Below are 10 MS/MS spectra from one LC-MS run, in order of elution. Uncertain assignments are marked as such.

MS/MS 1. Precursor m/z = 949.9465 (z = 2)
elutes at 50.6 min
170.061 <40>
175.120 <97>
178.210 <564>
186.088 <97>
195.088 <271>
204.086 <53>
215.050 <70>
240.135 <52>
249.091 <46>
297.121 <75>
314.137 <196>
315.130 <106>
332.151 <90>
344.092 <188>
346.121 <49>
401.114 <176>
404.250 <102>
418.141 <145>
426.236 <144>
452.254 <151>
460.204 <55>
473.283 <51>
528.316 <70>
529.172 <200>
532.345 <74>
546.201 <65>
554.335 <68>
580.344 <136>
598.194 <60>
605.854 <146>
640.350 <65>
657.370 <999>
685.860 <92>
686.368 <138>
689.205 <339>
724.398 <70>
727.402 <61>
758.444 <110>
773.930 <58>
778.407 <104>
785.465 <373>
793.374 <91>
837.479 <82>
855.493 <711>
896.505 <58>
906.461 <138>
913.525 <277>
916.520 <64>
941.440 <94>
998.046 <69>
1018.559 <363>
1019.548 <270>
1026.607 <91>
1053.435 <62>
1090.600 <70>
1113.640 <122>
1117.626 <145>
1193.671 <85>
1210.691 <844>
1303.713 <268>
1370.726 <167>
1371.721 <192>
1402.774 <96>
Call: C[+39.9949]AEGQC[+57.0215]PSLQKPSGQLR
Confidence: more likely than not, 75%
Neutral mass: 1897.878 Da
Marked peaks:
175.12  y1
186.09  int. GQ
215.05  b2
297.12  int. EGQ-H2O
315.13  int. EGQ
344.09  b3
346.12  int. GQC[+57.0215]
401.11  b4
426.24  int. PSLQ
473.28  y4
529.17  b5
554.34  int. PSLQK
605.85  y11++
657.37  y6
685.86  y12++
686.37  y12++ 13C
689.21  b6
778.41  y14++
785.47  y7
896.51  y8-NH3
913.53  y8
941.44  precursor-NH3++
1026.61  y9
1113.64  y10
1193.67  y11-NH3
1210.69  y11
1370.73  y12
1371.72  y12 13C

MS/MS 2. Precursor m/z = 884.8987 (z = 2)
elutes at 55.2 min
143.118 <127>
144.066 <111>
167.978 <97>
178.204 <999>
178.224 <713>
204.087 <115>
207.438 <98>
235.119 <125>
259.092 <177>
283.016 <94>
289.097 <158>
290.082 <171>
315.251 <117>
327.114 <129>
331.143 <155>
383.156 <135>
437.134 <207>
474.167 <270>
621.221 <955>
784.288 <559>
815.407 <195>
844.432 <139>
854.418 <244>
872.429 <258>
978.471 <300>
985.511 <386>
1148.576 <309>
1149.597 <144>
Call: AVC[+57.0215]QDGKLIYPSC[+57.0215]EE
Confidence: highly likely, 90%
Cleavages seen: 5 of 14
Neutral mass: 1767.783 Da
Peptide ends: one end was not made by the enzyme
Marked peaks:
143.12  a2
259.09  y2-H2O
289.10  int. C[+57.0215]Q
290.08  int. C[+57.0215]E
331.14  b3
437.13  y3
474.17  int. PSC[+57.0215]E
621.22  y5
784.29  y6
844.43  a8
854.42  b8-H2O
872.43  b8
985.51  b9
1148.58  b10

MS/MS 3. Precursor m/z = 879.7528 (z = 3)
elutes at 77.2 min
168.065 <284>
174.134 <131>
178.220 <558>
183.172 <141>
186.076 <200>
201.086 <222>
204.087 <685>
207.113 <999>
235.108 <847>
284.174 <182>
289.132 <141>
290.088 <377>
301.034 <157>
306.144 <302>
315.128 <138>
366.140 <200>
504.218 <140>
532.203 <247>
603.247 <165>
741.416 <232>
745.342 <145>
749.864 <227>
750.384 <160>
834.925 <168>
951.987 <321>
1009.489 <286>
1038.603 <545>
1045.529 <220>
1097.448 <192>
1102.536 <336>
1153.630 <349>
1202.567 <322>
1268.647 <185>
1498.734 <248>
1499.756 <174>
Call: AYAENADFSGLTEDN[+0.9840]GLKLSNAAHK
Confidence: highly likely, 90%
Cleavages seen: 10 of 24
Neutral mass: 2636.237 Da
Marked peaks:
201.09  int. AE
207.11  a2
235.11  b2
284.17  y2
306.14  b3
315.13  int. AEN
532.20  b5-NH3
603.25  b6-NH3
749.86  y14++
834.93  y16++
951.99  y18++
1009.49  y19++
1038.60  y10
1153.63  y11
1268.65  y12
1498.73  y14

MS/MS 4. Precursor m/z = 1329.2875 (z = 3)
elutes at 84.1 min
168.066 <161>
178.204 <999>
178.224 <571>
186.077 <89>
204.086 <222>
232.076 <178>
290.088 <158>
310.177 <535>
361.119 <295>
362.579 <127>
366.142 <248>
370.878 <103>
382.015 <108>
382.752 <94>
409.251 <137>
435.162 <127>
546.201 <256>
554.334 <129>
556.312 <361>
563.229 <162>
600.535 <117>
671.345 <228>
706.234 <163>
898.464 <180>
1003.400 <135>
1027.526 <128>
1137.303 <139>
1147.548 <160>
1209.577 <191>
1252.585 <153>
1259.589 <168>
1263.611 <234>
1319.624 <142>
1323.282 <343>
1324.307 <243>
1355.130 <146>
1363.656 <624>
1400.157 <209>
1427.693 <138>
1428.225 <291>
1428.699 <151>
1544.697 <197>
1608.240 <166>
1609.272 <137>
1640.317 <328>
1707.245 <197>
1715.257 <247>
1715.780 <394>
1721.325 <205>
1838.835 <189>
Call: C[+57.0215]AEGQC[+57.0215]PSLQ[+0.9840]KPSGQLRQEELQTTAC[+57.0215]EAGVDFVYK
Confidence: more likely than not, 65%
Alternative assignments: C[+57.0215]AEGQC[+57.0215]PSLQKPSGQLRQEELQTTAC[+57.0215]EAGVDFVYK via the M+1 peak (less likely, 20%)
Neutral mass: 3984.841 Da
Marked peaks for the first candidate:
232.08  b2
310.18  y2
361.12  b3
409.25  y3
546.20  b5
556.31  y4
671.35  y5
706.23  b6
898.46  y8
1003.40  b9
1027.53  y9
1263.61  b22++
1323.28  precursor-H2O+++
1355.13  y24-NH3++
1363.66  y24++
1400.16  b25++
1427.69  y25++
1544.70  b27++
1707.25  b31-NH3++
1715.78  b31++
1838.84  b33++

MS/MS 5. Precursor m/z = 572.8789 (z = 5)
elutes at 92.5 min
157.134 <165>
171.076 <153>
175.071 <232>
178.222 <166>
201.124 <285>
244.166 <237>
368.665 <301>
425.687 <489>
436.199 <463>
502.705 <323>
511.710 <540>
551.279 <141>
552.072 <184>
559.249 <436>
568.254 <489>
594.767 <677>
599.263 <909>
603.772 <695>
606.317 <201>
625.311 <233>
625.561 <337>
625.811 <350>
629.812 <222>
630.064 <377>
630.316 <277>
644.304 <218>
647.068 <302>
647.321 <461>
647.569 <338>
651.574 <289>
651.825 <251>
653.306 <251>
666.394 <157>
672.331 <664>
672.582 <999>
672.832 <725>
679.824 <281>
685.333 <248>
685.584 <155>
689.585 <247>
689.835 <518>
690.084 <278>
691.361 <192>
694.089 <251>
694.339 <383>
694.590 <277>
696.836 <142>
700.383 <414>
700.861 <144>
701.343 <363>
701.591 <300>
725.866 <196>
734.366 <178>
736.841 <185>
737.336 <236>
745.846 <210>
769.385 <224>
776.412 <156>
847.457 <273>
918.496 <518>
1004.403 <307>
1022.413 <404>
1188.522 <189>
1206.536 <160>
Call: SST[-18.0106]SPDRIFFHLNAVALGDGGHYTC[+57.0215]R
Confidence: less likely, 10%
Alternative assignments: SSTSPD[-18.0106]RIFFHLNAVALGDGGHYTC[+57.0215]R (less likely, 10%); SSTS[-18.0106]PDRIFFHLNAVALGDGGHYTC[+57.0215]R (less likely, 10%)
Neutral mass: 2859.358 Da
Marked peaks for the first candidate:
171.08  int. ST[-18.0106]
175.07  b2
368.67  y5++
425.69  y7++
436.20  y3
502.71  y9-H2O++
511.71  y9++
559.25  y10-H2O++
568.25  y10++
594.77  y11-H2O++
599.26  y4
603.77  y11++
644.30  y12-H2O++
653.31  y12++
679.82  y13-H2O++
736.84  y14-H2O++
737.34  y14-NH3++
745.85  y14++
769.39  b14-H2O++
776.41  int. PDRIFF
1004.40  y9-H2O
1022.41  y9
1188.52  y11-H2O
1206.54  y11

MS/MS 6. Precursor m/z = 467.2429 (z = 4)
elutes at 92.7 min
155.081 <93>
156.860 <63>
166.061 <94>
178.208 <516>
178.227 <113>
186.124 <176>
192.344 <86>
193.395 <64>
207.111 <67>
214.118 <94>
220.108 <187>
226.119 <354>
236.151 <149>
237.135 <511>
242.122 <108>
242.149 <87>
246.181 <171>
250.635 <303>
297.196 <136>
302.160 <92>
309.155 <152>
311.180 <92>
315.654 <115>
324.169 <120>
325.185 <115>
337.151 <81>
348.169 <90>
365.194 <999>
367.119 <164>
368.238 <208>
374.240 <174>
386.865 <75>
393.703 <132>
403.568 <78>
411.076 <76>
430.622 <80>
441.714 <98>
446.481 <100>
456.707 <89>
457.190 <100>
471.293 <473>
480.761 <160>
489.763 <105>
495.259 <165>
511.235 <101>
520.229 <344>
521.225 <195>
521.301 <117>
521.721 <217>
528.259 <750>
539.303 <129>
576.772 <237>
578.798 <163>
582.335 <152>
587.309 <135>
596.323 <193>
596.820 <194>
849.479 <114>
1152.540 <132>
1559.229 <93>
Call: VHQYFNVELIQPGAVK and an aluminium ion in place of three protons (+23.958 Da), position not fixed by the fragments
Confidence: highly likely, 90%
Neutral mass: 1864.942 Da
Marked peaks:
155.08  int. PG
186.12  int. NV-CO
214.12  int. NV
226.12  int. QP
236.15  y5++
237.14  b2
242.15  int. IQ
246.18  y2
348.17  b3-NH3
365.19  b3
367.12  int. NVE[+23.9581]
374.24  y4
471.29  y5
480.76  y9-H2O++
489.76  y9++
511.24  b4-NH3
521.23  b8++
521.72  b8++ 13C
528.26  b4
539.30  y10++
587.31  y11-H2O++
596.32  y11++
596.82  y11++ 13C

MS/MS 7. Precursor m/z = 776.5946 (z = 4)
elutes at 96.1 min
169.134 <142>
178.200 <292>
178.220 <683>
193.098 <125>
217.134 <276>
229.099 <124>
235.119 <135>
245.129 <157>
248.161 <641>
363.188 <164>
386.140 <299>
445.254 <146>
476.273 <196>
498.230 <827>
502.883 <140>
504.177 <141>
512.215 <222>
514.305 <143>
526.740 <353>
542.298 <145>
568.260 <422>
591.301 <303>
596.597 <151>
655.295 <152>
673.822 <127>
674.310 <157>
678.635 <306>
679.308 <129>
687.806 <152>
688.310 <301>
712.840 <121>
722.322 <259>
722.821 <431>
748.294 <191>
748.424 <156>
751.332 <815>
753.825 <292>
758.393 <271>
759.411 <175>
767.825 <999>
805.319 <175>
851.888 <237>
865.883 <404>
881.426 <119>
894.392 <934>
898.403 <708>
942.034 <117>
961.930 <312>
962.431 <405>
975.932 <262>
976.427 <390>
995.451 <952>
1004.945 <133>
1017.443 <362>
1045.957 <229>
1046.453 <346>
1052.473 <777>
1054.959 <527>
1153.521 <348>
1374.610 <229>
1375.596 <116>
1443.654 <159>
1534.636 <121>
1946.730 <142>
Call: C[+39.9949]LEVEGHRLC[+57.0215]HC[+57.0215]PVGYTGPFC[+57.0215]DLDTK
Confidence: more likely than not, 70%
Neutral mass: 3102.349 Da
Marked peaks:
217.13  int. PF-CO
229.10  a2
245.13  int. PF
248.16  y2
363.19  y3
386.14  b3
476.27  y4
498.23  y8++
504.18  int. C[+57.0215]DLD
512.22  b12+++
526.74  y9++
568.26  y10-H2O++
591.30  y5
596.60  b15+++
687.81  b11++
748.29  int. PFC[+57.0215]DLD
751.33  y6
767.83  b12++
865.88  b14++
894.39  b15++
898.40  y7
975.93  b16++
976.43  b16++ 13C
995.45  y8
1017.44  b17-H2O++
1045.96  b18-H2O++
1046.45  b18-NH3++
1052.47  y9
1054.96  b18++
1153.52  y10
1374.61  b11
1534.64  b12

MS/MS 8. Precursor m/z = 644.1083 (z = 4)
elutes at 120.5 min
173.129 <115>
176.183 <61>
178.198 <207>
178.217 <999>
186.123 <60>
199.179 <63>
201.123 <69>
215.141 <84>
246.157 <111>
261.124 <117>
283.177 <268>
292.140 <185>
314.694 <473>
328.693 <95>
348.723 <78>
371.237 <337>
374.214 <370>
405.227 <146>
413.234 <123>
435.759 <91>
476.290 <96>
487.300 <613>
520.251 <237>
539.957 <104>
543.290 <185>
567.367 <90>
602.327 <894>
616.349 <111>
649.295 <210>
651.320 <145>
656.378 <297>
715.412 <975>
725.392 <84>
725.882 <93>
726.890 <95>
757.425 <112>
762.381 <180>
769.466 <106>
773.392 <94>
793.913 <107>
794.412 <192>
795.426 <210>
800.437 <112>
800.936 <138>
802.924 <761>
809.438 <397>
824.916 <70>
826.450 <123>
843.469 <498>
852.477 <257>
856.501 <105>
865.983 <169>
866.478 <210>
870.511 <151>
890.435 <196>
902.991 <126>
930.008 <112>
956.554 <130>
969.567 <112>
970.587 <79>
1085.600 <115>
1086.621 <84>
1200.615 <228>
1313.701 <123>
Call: PGKPYILTVPGHLDEIQLDIQAR
Confidence: almost certain, 99%
Cleavages seen: 18 of 22
Neutral mass: 2572.404 Da
Peptide ends: one end was not made by the enzyme
Marked peaks:
173.13  int. TV-CO
186.12  int. GK
201.12  int. TV
215.14  int. LT
246.16  y2
261.12  int. PY
283.18  b3
292.14  int. PGH
328.69  b6++
374.21  y3
405.23  int. PGHL
413.23  y7-H2O++
435.76  b8++
476.29  b9-H2O++
487.30  y4
520.25  int. PGHLD
539.96  b15+++
543.29  b5
602.33  y5
649.30  int. PGHLDE
656.38  b6
715.41  y6
725.88  y12++
769.47  b7
793.91  y14-H2O++
794.41  y14-NH3++
800.44  b22+++
802.92  y14++
809.44  b15++
826.45  y7-NH3
843.47  y7
865.98  b16++
866.48  b16++ 13C
870.51  b8
902.99  y16++
930.01  b17++
956.55  y8
1085.60  y9
1200.62  y10
1313.70  y11

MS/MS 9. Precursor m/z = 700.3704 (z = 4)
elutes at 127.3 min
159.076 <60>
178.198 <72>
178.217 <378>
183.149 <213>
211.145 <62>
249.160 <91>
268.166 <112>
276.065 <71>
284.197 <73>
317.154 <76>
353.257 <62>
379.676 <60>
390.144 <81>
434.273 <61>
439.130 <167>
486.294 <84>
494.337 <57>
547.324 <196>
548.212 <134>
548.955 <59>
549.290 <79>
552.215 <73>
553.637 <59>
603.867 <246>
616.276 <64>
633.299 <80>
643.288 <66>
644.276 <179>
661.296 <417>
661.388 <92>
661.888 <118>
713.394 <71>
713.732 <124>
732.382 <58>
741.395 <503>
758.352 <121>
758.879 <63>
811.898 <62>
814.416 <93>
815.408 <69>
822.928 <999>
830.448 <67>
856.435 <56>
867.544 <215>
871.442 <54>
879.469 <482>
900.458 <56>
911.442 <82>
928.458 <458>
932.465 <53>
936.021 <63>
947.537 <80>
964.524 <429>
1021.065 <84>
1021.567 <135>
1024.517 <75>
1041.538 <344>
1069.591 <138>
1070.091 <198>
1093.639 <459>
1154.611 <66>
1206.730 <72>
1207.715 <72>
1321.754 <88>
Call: SAGW[+31.9898]NIPIGLLYC[+57.0215]DLPEPRKPLEK
Confidence: highly likely, 85%
Cleavages seen: 14 of 23
Neutral mass: 2797.452 Da
Marked peaks:
159.08  b2
183.15  int. IP-CO
211.15  int. IP
268.17  int. PIG
276.07  int. C[+57.0215]D
284.20  int. IGL
390.14  int. GW[+31.9898]N
434.27  y7++
439.13  int. YC[+57.0215]D
486.29  y4
494.34  int. PIGLL
547.32  y9++
548.21  b5
548.96  y13+++
549.29  y13+++ 13C
552.22  int. LYC[+57.0215]D
603.87  y10++
633.30  a6
643.29  b6-H2O
644.28  b6-NH3
661.30  b6
713.39  y18+++
713.73  y18+++ 13C
741.40  y12++
758.35  b7
814.42  y13-NH3++
822.93  y13++
867.54  y7
871.44  b8
879.47  y14++
900.46  a9
928.46  b9
964.52  y16++
1021.07  y17++
1021.57  y17++ 13C
1024.52  b10-NH3
1041.54  b10
1069.59  y18++
1070.09  y18++ 13C
1093.64  y9
1206.73  y10
1321.75  y11

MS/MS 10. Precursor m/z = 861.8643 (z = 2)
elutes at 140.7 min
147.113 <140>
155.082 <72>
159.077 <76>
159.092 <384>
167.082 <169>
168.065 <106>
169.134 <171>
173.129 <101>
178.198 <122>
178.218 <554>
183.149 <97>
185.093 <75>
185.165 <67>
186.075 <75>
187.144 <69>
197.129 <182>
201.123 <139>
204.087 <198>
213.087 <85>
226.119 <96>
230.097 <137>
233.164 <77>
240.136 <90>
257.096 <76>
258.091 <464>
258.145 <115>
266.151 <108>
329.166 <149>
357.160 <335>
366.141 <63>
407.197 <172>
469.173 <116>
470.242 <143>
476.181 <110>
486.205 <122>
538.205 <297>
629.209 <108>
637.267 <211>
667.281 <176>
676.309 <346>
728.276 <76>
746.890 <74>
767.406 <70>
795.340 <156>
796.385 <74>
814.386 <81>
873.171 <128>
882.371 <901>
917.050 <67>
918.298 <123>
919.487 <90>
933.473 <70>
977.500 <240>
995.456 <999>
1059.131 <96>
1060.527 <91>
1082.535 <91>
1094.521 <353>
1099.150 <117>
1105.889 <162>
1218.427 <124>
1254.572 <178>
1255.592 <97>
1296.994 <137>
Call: C[+39.9949]LDPC[+57.0215]VISQEMMEK
Confidence: more likely than not, 75%
Neutral mass: 1721.714 Da
Marked peaks:
147.11  y1
257.10  b2
258.15  y2-H2O
357.16  int. PC[+57.0215]V
407.20  y3
469.17  b4
470.24  int. PC[+57.0215]VI
476.18  int. SQEM
486.21  int. LDPC[+57.0215]
629.21  b5
667.28  y5
676.31  y11++
728.28  b6
795.34  y6
882.37  y7
995.46  y8
1094.52  y9

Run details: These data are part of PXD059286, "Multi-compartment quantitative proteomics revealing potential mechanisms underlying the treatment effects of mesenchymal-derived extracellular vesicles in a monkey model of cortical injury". Organism(s): Macaca mulatta. Conditions of this sample: material: depleted plasma; health: cortical injury of primary motor cortex; time: 14 days after injury (before second infusion). Digested with trypsin. The spectra come from Orbitrap Fusion Lumos, and fragmentation was by HCD.